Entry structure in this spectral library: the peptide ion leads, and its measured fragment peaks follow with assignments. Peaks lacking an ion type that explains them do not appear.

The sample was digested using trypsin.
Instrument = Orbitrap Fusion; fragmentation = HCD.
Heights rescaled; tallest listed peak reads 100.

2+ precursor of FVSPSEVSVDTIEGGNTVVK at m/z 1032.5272
157.10	13	SP-CO internal
185.09	24	SP internal
219.15	45	a2
246.18	19	y2
247.14	27	b2
296.12	29	PSE-H2O internal
314.14	40	PSE internal
334.18	13	b3
401.17	29	SPSE internal
413.20	32	PSEV internal
500.24	30	PSEVS internal
629.29	12	b6-H2O
647.31	10	b6
674.38	43	y7
803.43	41	y8
916.51	19	y9
1017.56	36	y10
1132.58	63	y11
1231.65	21	y12
1232.65	30	y12 M+1
1301.67	10	y13-NH3
1318.68	96	y13
1319.69	100	y13 M+1
1417.75	25	y14
1418.75	35	y14 M+1
1730.89	10	y17
1731.88	20	y17 M+1
Posterior probability: 99%